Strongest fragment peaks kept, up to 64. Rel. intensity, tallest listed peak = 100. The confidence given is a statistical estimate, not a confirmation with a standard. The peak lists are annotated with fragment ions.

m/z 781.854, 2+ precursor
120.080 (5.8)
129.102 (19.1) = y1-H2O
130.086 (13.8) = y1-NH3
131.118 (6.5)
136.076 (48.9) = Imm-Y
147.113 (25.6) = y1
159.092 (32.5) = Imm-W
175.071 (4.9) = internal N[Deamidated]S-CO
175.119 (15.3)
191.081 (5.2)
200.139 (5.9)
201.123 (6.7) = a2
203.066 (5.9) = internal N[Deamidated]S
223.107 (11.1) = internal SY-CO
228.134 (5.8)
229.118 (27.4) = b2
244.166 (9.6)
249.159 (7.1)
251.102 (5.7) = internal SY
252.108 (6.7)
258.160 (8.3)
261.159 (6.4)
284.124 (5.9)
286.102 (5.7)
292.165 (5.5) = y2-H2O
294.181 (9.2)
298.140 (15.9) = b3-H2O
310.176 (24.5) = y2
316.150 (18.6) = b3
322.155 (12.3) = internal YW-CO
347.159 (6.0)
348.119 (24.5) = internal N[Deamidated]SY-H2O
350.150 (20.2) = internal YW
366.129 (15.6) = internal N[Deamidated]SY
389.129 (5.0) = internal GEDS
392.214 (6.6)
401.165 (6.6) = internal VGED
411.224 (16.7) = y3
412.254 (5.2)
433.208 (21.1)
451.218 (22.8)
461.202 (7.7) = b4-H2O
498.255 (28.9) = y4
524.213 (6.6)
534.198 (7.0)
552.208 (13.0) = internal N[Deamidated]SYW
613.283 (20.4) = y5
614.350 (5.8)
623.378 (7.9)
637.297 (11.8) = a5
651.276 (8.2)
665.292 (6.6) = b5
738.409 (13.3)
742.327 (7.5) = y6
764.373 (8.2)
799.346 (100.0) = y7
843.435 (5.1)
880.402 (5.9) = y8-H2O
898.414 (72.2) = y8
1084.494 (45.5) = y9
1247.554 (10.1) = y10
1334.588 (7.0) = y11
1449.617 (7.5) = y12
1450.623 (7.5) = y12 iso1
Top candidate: LN[Deamidated]SYWVGEDSTYK (confidence 99%)
PTMs: deamidation on N2
Molecular formula: C71H99N15O25
Monoisotopic mass: 1561.6937 Da
Bond coverage: 12 of 12
From protein: Large ribosomal subunit protein eL15 (RPL15, P61313)
Observed mass: 1561.693 Da
Residues whose order the peaks leave open: none

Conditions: The material is from Homo sapiens. Experimental condition: clinical group: histologically normal; time: adult; material: CD4+ T cells; extract: basic reversed-phase peptide fractionation; method: basic reversed-phase fractionation, LTQ Orbitrap Elite; fraction: 01. Fragmentation technique: HCD.